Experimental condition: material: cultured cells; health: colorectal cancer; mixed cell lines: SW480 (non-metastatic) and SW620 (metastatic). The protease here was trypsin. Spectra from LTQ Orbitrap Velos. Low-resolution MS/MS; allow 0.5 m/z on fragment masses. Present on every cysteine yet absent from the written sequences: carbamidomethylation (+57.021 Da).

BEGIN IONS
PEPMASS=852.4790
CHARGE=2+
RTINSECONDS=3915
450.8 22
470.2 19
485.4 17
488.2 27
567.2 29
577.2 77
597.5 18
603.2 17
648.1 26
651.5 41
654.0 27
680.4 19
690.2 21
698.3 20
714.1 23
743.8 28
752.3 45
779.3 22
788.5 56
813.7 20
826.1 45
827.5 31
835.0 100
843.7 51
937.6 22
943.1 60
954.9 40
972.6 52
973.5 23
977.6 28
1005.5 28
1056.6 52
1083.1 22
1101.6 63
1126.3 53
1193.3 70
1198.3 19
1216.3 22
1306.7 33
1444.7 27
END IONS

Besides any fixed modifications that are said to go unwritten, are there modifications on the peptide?
No reportable modification.

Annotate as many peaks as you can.
488.2 [y4]; 972.6 [y8]; 1101.6 [y9]; 651.5 [y11^2]; 752.3 [y13^2]; 973.5 [b9]; 1444.7 [b13]; 470.2 [y4-H2O]; 603.2 [b6 or y5]; 843.7 [prec-H2O^2]

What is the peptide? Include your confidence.
SLSDTVEKLKDEVLK
Confidence: confident, 99%
Other possibilities: none in contention